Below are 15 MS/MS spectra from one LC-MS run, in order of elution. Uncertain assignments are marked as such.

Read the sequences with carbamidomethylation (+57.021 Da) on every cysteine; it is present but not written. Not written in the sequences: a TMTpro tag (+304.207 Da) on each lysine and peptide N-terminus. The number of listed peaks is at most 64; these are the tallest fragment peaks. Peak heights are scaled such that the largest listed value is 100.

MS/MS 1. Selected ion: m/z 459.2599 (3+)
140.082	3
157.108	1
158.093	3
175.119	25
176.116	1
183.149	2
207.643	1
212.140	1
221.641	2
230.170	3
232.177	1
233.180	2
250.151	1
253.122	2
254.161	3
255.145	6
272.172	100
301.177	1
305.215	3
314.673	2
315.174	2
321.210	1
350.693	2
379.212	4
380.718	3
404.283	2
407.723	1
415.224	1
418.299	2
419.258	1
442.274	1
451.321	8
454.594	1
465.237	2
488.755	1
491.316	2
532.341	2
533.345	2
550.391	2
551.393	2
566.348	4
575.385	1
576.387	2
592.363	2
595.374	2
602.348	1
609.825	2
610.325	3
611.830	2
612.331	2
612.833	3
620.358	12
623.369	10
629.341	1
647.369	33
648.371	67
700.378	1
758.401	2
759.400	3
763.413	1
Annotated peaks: 272.172 [y2], 175.119 [y1], 255.145 [y2-NH3], 305.215 [whole tag], 254.161 [y2-H2O], 610.325 [y5-H2O], 158.093 [y1-NH3], 315.174 [y5(2+) iso1], 314.673 [y5(2+)], 404.283 [b1], 157.108 [y1-H2O], 250.151 [y4(2+)]
Putative IDs:
  VEAAAEVQPR isolated at M+2 (0.30)
  VEAAAEVQ(deam)PR isolated at M+1 (0.20)
A deamidated peptide is hard to tell from a heavier isotope of the unmodified one.

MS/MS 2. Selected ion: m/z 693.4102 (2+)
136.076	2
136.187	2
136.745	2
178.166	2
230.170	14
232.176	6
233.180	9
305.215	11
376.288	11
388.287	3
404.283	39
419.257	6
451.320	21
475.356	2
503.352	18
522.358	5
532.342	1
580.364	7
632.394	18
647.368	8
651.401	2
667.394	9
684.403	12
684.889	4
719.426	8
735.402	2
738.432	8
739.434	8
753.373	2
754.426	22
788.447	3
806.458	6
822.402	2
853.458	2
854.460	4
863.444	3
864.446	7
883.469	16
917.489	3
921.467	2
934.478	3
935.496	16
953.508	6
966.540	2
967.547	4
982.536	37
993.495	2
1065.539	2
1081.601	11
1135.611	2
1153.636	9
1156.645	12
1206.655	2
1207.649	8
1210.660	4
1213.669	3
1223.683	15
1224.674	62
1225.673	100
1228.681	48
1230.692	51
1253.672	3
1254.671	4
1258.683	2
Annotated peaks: 404.283 [b1], 982.536 [y6], 754.426 [y4], 451.320 [y1], 632.394 [b3], 503.352 [b2], 883.469 [y5], 935.496 [b6], 684.403 [p-H2O(2+)], 305.215 [whole tag], 376.288 [a1], 667.394 [y3], 719.426 [b4], 580.364 [y2], 806.458 [b5], 917.489 [b6-H2O], 788.447 [b5-H2O], 475.356 [a2]
Putative IDs:
  VVESSEK (0.99)
Bond coverage: 6 of 6

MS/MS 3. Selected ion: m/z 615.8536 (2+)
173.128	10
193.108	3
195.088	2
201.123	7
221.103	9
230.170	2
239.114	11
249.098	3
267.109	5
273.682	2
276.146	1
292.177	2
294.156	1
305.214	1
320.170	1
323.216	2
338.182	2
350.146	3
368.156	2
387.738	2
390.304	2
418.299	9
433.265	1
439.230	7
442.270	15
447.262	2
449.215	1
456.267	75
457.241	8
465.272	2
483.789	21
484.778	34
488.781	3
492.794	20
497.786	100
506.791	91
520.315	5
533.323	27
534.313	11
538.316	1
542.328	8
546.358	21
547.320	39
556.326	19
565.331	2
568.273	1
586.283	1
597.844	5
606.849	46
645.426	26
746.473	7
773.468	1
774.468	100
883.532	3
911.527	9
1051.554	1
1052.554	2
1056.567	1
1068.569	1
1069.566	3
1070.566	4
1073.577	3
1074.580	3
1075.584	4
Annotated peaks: 774.468 [b4], 497.786 [b6-H2O(2+)], 506.791 [b6(2+)], 456.267 [b5(2+)], 606.849 [p-H2O(2+)], 547.320 [b7-H2O(2+)], 645.426 [b3], 546.358 [b2], 556.326 [b7(2+)], 239.114 [int. HT], 911.527 [b5], 221.103 [int. HT-H2O], 418.299 [b1], 457.241 [y4], 746.473 [a4], 439.230 [y4-H2O], 201.123 [y2-H2O], 267.109 [int. EH], 883.532 [a5], 350.146 [int. EHT-H2O], 249.098 [int. EH-H2O], 338.182 [int. HTV], 447.262 [b5-H2O(2+)], 368.156 [int. EHT], 390.304 [a1], 568.273 [y5-H2O], 320.170 [int. HTV-H2O], 305.214 [whole tag], 586.283 [y5]
Putative IDs:
  LQVEHTVT (0.99)
Bond coverage: 7 of 7

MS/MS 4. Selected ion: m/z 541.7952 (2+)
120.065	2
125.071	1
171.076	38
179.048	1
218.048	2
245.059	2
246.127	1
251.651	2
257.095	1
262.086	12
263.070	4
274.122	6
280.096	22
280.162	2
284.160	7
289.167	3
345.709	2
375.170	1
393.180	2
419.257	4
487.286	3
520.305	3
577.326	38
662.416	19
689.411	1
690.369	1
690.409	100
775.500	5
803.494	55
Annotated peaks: 690.409 [b4], 803.494 [b5], 577.326 [b3], 280.096 [y2], 662.416 [a4], 262.086 [y2-H2O], 274.122 [int. IC], 775.500 [a5], 419.257 [b1], 520.305 [b2], 120.065 [y1], 393.180 [y3], 375.170 [y3-H2O], 246.127 [int. IC-CO]
Putative IDs:
  NTGIICT (0.99)
Bond coverage: 6 of 6

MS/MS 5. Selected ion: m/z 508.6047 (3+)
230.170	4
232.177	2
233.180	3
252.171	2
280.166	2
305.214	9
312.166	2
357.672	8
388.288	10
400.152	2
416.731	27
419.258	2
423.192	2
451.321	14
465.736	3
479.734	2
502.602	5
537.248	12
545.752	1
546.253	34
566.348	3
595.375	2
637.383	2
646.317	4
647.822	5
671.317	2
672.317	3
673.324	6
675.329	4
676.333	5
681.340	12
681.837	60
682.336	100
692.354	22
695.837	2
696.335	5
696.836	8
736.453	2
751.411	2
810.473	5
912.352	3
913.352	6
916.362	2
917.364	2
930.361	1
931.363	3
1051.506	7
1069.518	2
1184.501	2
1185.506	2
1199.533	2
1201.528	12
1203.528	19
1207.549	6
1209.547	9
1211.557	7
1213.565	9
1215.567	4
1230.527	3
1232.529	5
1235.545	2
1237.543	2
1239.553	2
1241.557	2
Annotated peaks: 451.321 [y1], 305.214 [whole tag], 810.473 [y4], 696.335 [b4-H2O], 502.602 [p-H2O(3+)], 566.348 [y2], 465.736 [y5-NH3(2+)], 419.258 [b1]
Putative IDs:
  NASDMIDK with a sodium ion in place of a proton (+21.982 Da) (unlocalised) (0.40)

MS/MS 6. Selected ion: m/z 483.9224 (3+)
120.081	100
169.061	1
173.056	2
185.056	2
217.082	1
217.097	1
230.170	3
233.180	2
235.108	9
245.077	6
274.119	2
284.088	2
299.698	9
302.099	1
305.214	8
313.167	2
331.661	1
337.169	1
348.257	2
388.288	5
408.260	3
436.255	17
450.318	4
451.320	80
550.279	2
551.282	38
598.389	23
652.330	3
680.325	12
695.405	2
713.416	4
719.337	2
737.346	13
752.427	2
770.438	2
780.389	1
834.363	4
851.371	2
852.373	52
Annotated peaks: 120.081 [F immonium], 451.320 [y1], 852.373 [b5], 551.282 [b2], 598.389 [y2], 436.255 [b1], 737.346 [b4], 680.325 [b3], 299.698 [y2(2+)], 305.214 [whole tag], 245.077 [int. DE], 713.416 [y3], 834.363 [b5-H2O], 652.330 [a3], 408.260 [a1], 752.427 [y4-H2O], 695.405 [y3-H2O], 719.337 [b4-H2O], 284.088 [int. DEG-H2O], 770.438 [y4], 173.056 [int. GN(deam)], 217.082 [int. DE-CO], 302.099 [int. DEG]
Putative IDs:
  MDEGN(deam)FK (0.99)
Bond coverage: 6 of 6

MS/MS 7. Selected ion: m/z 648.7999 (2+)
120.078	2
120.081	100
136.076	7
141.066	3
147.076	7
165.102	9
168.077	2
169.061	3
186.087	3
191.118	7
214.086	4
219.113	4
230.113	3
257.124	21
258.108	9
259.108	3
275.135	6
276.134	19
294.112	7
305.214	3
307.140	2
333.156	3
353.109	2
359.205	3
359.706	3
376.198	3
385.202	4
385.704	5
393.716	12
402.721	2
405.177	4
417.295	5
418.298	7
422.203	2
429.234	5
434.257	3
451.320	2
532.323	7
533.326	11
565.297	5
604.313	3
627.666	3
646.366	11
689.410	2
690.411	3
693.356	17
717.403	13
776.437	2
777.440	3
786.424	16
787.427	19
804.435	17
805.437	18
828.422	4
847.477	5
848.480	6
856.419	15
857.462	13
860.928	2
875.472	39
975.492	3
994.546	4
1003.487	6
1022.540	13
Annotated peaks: 120.081 [F immonium], 693.356 [b3], 856.419 [b4], 136.076 [Y immonium], 147.076 [y1], 294.112 [y2], 1003.487 [b5], 565.297 [b2], 828.422 [a4], 434.257 [b1], 975.492 [a5], 305.214 [whole tag], 230.113 [y2-CH4SO]
Putative IDs:
  EMQYFM(ox)Q (0.70)

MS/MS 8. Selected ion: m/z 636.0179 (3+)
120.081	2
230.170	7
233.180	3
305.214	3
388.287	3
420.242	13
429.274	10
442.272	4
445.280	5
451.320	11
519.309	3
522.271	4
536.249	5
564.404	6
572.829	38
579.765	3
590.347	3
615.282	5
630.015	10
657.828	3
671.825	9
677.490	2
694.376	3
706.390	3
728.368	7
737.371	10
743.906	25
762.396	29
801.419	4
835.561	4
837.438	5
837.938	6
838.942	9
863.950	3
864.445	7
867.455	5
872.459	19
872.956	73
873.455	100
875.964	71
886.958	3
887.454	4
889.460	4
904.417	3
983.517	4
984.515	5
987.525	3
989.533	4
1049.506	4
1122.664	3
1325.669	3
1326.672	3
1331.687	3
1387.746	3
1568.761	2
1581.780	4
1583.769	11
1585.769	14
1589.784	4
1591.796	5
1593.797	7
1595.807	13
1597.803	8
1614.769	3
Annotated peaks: 572.829 [y8(2+)], 762.396 [b5], 743.906 [y12(2+)], 420.242 [b1], 451.320 [y1], 630.015 [p-H2O(3+)], 564.404 [y2], 835.561 [y5], 305.214 [whole tag], 519.309 [b2], 694.376 [y11(2+)], 1387.746 [y11], 590.347 [b3], 677.490 [y3]
Putative IDs:
  DVAGDASESALLK and a sodium ion in place of a proton (+21.982 Da), position not fixed by the fragments (0.90)

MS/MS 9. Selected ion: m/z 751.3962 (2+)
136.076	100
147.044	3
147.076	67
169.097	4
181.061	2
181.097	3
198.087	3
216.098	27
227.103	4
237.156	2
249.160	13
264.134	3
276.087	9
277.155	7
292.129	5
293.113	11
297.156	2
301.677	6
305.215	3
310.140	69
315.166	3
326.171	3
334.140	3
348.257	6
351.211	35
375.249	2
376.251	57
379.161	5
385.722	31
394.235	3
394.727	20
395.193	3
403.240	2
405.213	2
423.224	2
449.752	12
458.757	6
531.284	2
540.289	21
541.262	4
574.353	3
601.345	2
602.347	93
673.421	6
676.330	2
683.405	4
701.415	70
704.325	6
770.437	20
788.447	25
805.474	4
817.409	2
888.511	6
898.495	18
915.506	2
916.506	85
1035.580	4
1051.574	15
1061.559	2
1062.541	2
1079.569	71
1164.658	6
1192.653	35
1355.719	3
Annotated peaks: 136.076 [Y immonium], 602.347 [b3], 916.506 [b6], 1079.569 [b7], 701.415 [b4], 310.140 [y2], 147.076 [y1], 376.251 [b1], 1192.653 [b8], 216.098 [int. SQ], 788.447 [b5], 770.437 [b5-H2O], 898.495 [b6-H2O], 1051.574 [a7], 249.160 [int. YI-CO], 293.113 [y2-NH3], 277.155 [int. YI], 888.511 [a6], 673.421 [a4], 1164.658 [a8], 348.257 [a1], 704.325 [int. PEVSQY], 292.129 [y2-H2O], 379.161 [int. SQY], 683.405 [b4-H2O], 541.262 [int. PEVSQ], 227.103 [int. PE], 198.087 [int. SQ-H2O], 574.353 [a3], 305.215 [whole tag], 326.171 [int. PEV], 1355.719 [b9], 315.166 [int. VSQ], 423.224 [y3], 1062.541 [b7-NH3], 297.156 [int. VSQ-H2O], 405.213 [y3-H2O], 1061.559 [b7-H2O]
Putative IDs:
  APEVSQYIYQ (0.99)
Bond coverage: 8 of 9

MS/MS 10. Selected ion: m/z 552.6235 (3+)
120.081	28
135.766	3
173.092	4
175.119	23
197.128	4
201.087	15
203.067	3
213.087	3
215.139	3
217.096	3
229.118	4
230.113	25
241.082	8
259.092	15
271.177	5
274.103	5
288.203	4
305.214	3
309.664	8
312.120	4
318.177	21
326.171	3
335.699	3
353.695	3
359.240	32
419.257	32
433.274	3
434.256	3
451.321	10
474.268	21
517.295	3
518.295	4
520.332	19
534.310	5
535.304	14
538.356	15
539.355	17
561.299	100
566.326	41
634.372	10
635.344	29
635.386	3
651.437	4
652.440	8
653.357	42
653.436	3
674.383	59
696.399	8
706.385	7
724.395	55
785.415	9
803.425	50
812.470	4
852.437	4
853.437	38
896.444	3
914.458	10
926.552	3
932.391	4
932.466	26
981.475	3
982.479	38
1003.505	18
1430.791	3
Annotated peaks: 561.299 [y5], 674.383 [y6], 724.395 [b4], 803.425 [y7], 653.357 [b3], 566.326 [b2], 982.479 [b6], 853.437 [b5], 359.240 [y3], 419.257 [b1], 635.344 [b3-H2O], 120.081 [F immonium], 932.466 [y8], 175.119 [y1], 474.268 [y4], 1003.505 [y9], 259.092 [int. EE], 201.087 [int. AE], 914.458 [y8-H2O], 785.415 [y7-H2O], 696.399 [a4], 241.082 [int. EE-H2O], 706.385 [b4-H2O], 274.103 [int. SDA], 271.177 [y2-NH3], 173.092 [int. AE-CO], 288.203 [y2], 203.067 [int. SD], 305.214 [whole tag]
Putative IDs:
  NFSAEEISDAIR (0.99)
Bond coverage: 11 of 11

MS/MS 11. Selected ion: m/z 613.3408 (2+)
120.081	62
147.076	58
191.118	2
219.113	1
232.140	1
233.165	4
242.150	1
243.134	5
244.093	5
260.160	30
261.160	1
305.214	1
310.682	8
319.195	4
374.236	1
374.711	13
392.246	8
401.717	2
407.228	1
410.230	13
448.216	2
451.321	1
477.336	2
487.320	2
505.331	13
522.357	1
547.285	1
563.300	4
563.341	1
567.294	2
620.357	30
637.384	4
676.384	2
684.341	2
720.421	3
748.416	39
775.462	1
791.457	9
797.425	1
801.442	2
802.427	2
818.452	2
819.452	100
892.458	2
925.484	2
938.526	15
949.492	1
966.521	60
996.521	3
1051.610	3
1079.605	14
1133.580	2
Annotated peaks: 819.452 [b5], 120.081 [F immonium], 966.521 [b6], 147.076 [y1], 748.416 [b4], 260.160 [y2], 620.357 [b3], 938.526 [a6], 1079.605 [b7], 505.331 [b2], 791.457 [a5], 392.246 [b1], 243.134 [y2-NH3], 244.093 [int. DQ], 233.165 [int. FL-CO], 720.421 [a4], 1051.610 [a7], 801.442 [b5-H2O], 802.427 [b5-NH3], 487.320 [b2-H2O], 191.118 [int. AF-CO], 477.336 [a2], 261.160 [int. FL], 305.214 [whole tag], 949.492 [b6-NH3], 242.150 [y2-H2O], 407.228 [y3], 219.113 [int. AF]
Putative IDs:
  SIDQAFLQ (0.99)
Bond coverage: 7 of 7

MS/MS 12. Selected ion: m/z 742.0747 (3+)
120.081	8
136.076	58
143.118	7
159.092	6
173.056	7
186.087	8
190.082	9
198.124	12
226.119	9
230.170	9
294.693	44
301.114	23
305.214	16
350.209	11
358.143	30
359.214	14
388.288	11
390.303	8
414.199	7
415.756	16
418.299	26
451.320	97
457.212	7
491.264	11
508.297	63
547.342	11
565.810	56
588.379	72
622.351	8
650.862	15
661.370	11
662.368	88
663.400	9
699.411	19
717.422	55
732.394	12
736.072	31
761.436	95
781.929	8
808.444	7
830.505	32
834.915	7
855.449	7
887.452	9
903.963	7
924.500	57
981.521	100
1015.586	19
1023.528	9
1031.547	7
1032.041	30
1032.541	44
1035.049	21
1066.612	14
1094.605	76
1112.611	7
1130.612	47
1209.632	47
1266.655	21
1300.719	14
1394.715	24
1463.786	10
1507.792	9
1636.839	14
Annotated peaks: 981.521 [b6], 451.320 [y1], 761.436 [b4], 662.368 [b3], 1094.605 [b7], 588.379 [y2], 508.297 [y6(2+)], 136.076 [Y immonium], 924.500 [b5], 565.810 [y7(2+)], 717.422 [y3], 1130.612 [y7], 1209.632 [b8], 294.693 [y2(2+)], 830.505 [y4], 736.072 [p-H2O(3+)], 418.299 [b1], 1394.715 [b10], 301.114 [int. N(deam)GQ], 1266.655 [b9], 1015.586 [y6], 699.411 [y3-H2O], 415.756 [y4(2+)], 305.214 [whole tag], 650.862 [y9(2+)], 1300.719 [y9], 359.214 [y3(2+)], 1636.839 [b12], 1066.612 [a7], 732.394 [y10(2+)], 547.342 [b2], 350.209 [y3-H2O(2+)], 1463.786 [y10], 1507.792 [b11], 887.452 [b13(2+)], 622.351 [y8(2+)], 781.929 [y11(2+)], 186.087 [int. GQ], 390.303 [a1], 1112.611 [y7-H2O], 173.056 [int. N(deam)G], 903.963 [y13(2+)], 414.199 [int. LN(deam)GQ]
Putative IDs:
  IEDVYGLN(deam)GQIEHK (0.99)
Bond coverage: 13 of 13

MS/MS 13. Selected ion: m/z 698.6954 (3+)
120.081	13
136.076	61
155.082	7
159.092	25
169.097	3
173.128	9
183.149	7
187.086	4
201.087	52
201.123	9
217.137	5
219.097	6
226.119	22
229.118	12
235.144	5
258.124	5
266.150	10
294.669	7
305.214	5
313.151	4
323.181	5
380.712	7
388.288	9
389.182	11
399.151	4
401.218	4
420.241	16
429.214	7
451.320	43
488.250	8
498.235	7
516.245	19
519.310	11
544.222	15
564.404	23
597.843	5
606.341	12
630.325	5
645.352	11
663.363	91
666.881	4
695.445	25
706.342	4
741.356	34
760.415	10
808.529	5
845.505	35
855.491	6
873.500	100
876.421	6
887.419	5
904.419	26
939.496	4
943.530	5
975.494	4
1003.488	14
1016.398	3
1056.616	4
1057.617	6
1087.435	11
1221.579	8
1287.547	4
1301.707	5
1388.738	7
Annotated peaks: 873.500 [b6], 663.363 [b4], 136.076 [Y immonium], 201.087 [y2-H2O], 845.505 [a6], 226.119 [int. PQ], 516.245 [int. PPAYS], 420.241 [b1], 606.341 [b3], 229.118 [int. VE], 645.352 [b4-H2O], 389.182 [int. PQY], 519.310 [b2], 760.415 [b5], 266.150 [int. PPA], 201.123 [int. VE-CO], 1221.579 [y11], 488.250 [int. PQYV], 429.214 [int. PPAY], 155.082 [int. GP], 1388.738 [b11], 219.097 [y2], 855.491 [b6-H2O], 305.214 [whole tag], 1301.707 [b10], 706.342 [y6], 313.151 [int. SPQ], 169.097 [int. PA]
Putative IDs:
  DVSGPLPPAYSPQYVEA (0.99)
Bond coverage: 9 of 16

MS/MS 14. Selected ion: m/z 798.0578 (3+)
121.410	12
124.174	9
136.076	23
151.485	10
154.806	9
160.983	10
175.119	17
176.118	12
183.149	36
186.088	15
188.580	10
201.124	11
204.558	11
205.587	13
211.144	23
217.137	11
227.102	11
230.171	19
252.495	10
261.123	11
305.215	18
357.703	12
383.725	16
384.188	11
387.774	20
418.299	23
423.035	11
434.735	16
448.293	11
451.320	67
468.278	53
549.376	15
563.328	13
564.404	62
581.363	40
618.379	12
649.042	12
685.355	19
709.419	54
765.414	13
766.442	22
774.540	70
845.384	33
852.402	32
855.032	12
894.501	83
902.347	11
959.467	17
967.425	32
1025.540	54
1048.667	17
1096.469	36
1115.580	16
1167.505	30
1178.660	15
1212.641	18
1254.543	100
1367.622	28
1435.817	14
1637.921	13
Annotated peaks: 1254.543 [y10], 894.501 [b5], 709.419 [b3], 1025.540 [b6], 468.278 [b1], 581.363 [b2], 1096.469 [y8], 967.425 [y7], 852.402 [y6], 1167.505 [y9], 1367.622 [y11], 136.076 [Y immonium], 766.442 [b4], 305.215 [whole tag], 175.119 [y1], 186.088 [int. QG], 563.328 [y4], 201.124 [int. IS]
Putative IDs:
  YLQGQMISAEDCEFIQR (0.99)
Bond coverage: 13 of 16

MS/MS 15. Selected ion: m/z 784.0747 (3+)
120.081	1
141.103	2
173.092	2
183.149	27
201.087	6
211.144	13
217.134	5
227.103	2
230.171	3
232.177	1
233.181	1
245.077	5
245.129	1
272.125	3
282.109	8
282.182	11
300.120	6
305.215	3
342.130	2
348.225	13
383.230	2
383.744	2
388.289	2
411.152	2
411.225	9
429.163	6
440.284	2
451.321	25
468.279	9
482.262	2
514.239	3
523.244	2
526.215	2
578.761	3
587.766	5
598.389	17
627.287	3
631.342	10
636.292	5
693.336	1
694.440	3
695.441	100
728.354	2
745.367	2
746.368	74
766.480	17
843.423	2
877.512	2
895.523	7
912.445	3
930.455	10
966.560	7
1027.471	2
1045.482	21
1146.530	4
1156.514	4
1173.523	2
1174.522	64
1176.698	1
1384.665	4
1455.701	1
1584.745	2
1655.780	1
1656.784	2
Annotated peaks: 695.441 [y3], 746.368 [b3], 1174.522 [b7], 183.149 [int. PI-CO], 451.321 [y1], 1045.482 [b6], 598.389 [y2], 766.480 [y4], 348.225 [y3(2+)], 211.144 [int. PI], 282.182 [int. PIA], 930.455 [b5], 631.342 [b2], 411.225 [int. EPIA], 468.279 [b1], 282.109 [int. DPS-H2O], 895.523 [y5], 966.560 [y6], 429.163 [int. PSDE], 201.087 [int. AE], 300.120 [int. DPS], 217.134 [int. PF-CO], 245.077 [int. DE], 1146.530 [a7], 1384.665 [b9], 1156.514 [b7-H2O], 305.215 [whole tag], 272.125 [int. AEA], 912.445 [b5-H2O], 342.130 [int. DEP], 526.215 [int. PSDEP], 843.423 [b4], 482.262 [int. PIAEA], 877.512 [y5-H2O], 173.092 [int. AE-CO], 440.284 [a1], 383.744 [y4(2+)], 1584.745 [b11], 1027.471 [b6-H2O], 227.103 [int. EP], 1656.784 [b12 iso1], 728.354 [b3-H2O], 245.129 [int. PF], 1655.780 [b12], 120.081 [F immonium], 1176.698 [y8], 1455.701 [b10]
Putative IDs:
  YYDPSDEPIAEAPFK (0.99)
Bond coverage: 13 of 14

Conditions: The sample material stems from Mus musculus. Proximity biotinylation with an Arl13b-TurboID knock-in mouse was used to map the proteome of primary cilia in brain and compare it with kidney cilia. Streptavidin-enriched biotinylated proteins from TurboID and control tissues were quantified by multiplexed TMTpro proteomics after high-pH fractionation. Sample conditions: extract: streptavidin-enriched biotinylated proteins; fraction: fraction 4. The enzyme used for digestion was trypsin. Fragmentation mode: HCD.